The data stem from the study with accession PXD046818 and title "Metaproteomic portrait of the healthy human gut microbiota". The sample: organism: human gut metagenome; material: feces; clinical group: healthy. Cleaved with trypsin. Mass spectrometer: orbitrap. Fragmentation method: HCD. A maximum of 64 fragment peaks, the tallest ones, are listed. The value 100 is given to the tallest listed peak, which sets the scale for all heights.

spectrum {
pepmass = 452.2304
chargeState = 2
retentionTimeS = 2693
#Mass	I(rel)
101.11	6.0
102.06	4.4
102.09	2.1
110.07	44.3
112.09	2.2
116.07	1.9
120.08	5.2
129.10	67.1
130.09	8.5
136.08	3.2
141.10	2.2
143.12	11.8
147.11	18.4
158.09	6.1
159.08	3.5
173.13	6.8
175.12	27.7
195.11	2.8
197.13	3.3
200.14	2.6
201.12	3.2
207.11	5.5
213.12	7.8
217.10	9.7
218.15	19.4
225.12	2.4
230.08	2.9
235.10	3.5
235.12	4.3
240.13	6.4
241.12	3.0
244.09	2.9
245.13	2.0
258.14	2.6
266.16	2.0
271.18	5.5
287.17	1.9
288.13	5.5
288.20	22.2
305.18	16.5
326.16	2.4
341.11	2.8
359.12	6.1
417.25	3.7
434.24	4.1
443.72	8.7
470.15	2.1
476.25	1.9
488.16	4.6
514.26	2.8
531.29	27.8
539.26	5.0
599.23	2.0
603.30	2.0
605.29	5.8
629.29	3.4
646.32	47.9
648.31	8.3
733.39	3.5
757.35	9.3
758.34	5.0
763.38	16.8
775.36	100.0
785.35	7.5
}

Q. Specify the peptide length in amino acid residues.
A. The peptide is 7 residues long.

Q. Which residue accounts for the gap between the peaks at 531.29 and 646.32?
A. Gap: 115.03 | Match: aspartate (D) | Residue mass: 115.03

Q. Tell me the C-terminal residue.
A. Arginine, R.

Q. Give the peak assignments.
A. 175.12: y1, 288.20: y2, 417.25: y3, 531.29: y4, 646.32: y5, 775.36: y6, 258.14: b2, 158.09: y1-17, 271.18: y2-17, 514.26: y4-17, 629.29: y5-17, 757.35: y6-18, 240.13: b2-18, 241.12: b2-17, 235.10: b4-18^2+, 599.23: b5-17, 101.11: a1, 443.72: precursor-17^2+, 230.08: int. DN, 244.09: int. NE, 341.11: int. EDN-18, 359.12: int. EDN, 488.16: int. EDNE, 102.06: Imm-E, 112.09: Imm-R-17

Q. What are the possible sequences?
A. KEDNELR (near certain)

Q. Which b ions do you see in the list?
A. b2.